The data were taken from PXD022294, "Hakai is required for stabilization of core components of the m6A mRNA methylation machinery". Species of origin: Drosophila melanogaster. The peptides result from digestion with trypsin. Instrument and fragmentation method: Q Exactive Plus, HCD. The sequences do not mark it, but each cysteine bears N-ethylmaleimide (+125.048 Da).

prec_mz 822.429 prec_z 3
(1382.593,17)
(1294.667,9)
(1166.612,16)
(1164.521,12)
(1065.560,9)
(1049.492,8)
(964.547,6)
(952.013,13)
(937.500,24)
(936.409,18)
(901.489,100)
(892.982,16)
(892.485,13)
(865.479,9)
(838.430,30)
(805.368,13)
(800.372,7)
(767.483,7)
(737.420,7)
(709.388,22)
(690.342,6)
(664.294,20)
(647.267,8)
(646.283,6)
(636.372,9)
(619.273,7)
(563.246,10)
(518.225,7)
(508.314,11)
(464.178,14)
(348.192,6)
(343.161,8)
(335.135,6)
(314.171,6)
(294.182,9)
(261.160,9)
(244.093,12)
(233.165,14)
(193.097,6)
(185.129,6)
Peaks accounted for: a2 at 193.097; int(NE) at 244.093; y2 at 294.182; b3 at 335.135; int(NEV) at 343.161; b4 at 464.178; y4 at 508.314; b5 at 563.246; int(PPTLVQ) at 636.372; b6-H2O at 646.283; b6-NH3 at 647.267; b6 at 664.294; y7 at 709.388; y8 at 838.430; y17-H2O 2+ at 892.485; y17-NH3 2+ at 892.982; y17 2+ at 901.489; y9 at 937.500; y18 2+ at 952.013; y10 at 1065.560; y11 at 1166.612; y12 at 1294.667
Call: GYNEVTPPTLVQTQVEGGSTLFK
Confidence in the match: 0.99
Also possible: none
Chemical formula: C110H173N27O37
Theoretical neutral mass: 2464.2486 Da
Matched intensity: 69%
Bonds covered: 12 of 22
Protein match: Asparagine--tRNA ligase, cytoplasmic (AsnRS, Q9V434)
Measured neutral mass: 2464.265 Da
Order not fixed by the main ion series: G1-N3, P7-V11, G17-S19, T20-L21, F22-K23
Likely also present: LFSMDLMDESGEIR (2+), giving b2 at 261.160; b3 at 348.192; y6 at 690.342; y7 at 805.368; y8 at 936.409; y9 at 1049.492; y10 at 1164.521; y12 at 1382.593